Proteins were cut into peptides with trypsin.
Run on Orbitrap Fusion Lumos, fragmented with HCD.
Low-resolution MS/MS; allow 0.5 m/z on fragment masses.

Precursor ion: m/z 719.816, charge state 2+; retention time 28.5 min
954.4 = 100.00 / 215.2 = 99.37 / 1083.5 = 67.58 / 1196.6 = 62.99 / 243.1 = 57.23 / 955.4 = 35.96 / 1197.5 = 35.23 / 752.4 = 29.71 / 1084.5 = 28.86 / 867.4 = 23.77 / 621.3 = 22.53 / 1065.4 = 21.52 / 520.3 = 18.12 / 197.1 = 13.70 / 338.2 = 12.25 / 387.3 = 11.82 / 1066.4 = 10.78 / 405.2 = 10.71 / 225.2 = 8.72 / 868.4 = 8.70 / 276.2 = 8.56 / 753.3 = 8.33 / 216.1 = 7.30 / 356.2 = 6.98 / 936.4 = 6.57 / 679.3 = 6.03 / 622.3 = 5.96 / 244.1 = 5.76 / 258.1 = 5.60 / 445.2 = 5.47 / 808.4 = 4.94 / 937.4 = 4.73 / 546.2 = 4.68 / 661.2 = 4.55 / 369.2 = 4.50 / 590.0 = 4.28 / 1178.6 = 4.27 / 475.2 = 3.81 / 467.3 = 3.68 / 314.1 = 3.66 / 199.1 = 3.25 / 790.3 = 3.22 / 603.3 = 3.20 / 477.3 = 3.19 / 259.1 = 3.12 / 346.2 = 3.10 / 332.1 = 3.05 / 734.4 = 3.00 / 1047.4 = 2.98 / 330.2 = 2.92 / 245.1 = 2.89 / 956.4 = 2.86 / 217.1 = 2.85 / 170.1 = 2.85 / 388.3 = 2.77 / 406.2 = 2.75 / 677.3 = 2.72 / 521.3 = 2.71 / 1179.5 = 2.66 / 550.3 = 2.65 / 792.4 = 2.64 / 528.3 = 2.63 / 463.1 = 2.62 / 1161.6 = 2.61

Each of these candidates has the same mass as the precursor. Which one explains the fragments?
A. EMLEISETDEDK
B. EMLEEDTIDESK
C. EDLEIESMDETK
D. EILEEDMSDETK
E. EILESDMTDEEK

EILESDMTDEEK, choice E. Ion matches (b and y): 4 for A, 4 for B, 1 for C, 6 for D and 12 for E.

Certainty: 99%
Annotation: 215.2 is a2, 225.2 is b2-H2O, 243.1 is b2, 258.1 is y2-H2O, 276.2 is y2, 338.2 is b3-H2O, 356.2 is b3, 387.3 is y3-H2O, 405.2 is y3, 406.2 is y3 isotope, 467.3 is b4-H2O, 520.3 is y4, 521.3 is y4 isotope, 603.3 is y5-H2O, 621.3 is y5, 622.3 is y5 isotope, 734.4 is y6-H2O, 752.4 is y6, 753.3 is y6 isotope, 867.4 is y7, 868.4 is y7 isotope, 936.4 is y8-H2O, 954.4 is y8, 955.4 is y8 isotope, 1065.4 is y9-H2O, 1083.5 is y9, 1084.5 is y9 isotope, 1178.6 is y10-H2O, 1196.6 is y10, 1197.5 is y10 isotope